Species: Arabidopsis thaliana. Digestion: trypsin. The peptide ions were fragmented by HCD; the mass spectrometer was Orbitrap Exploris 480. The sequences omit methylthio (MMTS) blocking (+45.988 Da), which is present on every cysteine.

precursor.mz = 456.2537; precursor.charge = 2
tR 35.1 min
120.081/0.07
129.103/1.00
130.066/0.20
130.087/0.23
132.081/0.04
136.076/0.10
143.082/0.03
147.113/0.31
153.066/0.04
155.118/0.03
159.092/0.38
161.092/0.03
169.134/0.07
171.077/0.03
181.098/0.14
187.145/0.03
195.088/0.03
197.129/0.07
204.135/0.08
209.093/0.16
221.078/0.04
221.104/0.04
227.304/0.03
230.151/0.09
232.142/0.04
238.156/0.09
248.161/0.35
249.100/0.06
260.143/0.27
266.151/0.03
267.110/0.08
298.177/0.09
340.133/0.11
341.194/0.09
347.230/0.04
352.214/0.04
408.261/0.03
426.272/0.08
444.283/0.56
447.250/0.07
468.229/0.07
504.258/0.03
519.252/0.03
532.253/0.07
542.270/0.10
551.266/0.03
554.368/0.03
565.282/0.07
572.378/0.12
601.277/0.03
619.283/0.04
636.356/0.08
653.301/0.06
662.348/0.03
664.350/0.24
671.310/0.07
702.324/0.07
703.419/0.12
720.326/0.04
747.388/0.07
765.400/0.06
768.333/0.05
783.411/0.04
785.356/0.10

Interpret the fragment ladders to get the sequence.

Precursor neutral mass is 910.493 Da (m/z 456.2537, charge state 2+).

y ions in order from the C-terminus, measured from water plus a proton (19.018):
y1 147.113: +128.095 = K
y2 248.161: +101.048 = T
y3 347.230: +99.069 = V
y4 444.283: +97.053 = P
y5 572.378: +128.095 = K
y6 703.419: +131.041 = M
Spacing between the final y ion and MH+: 208.08 = tentatively A + H, order unknown

b ladder, starting at 1.007 for a proton, read from the N-terminus:
b2 209.093: +208.086 = tentatively A + H, order unknown
b3 340.133: +131.040 = M
b4 468.229: +128.096 = K
b5 565.282: +97.053 = P
b6 664.350: +99.068 = V
b7 765.400: +101.050 = T
How far from the last b ion to MH+ minus water? 128.09 = K

The steps fix <208.086>MKPVTK, where a mass stands for residues that they leave open.

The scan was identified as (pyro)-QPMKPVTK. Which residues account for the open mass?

- (pyro)-QP: calculated 208.085, observed 208.086
The peptide's calculated mass is 910.495 Da.

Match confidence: 0.99
Identified fragments: {"129.103": "y1-H2O", "444.283": "y4", "248.161": "y2", "147.113": "y1", "260.143": "internal-MK", "664.350": "b6", "130.087": "y1-NH3", "209.093": "b2", "181.098": "a2", "703.419": "y6", "572.378": "y5", "340.133": "b3", "230.151": "y2-H2O", "298.177": "internal-PVT", "636.356": "a6", "426.272": "y4-H2O", "169.134": "internal-PV-CO", "747.388": "b7-H2O", "447.250": "parent-H2O^2", "565.282": "b5", "468.229": "b4", "197.129": "internal-PV", "765.400": "b7", "352.214": "y6^2", "347.230": "y3", "554.368": "y5-H2O"}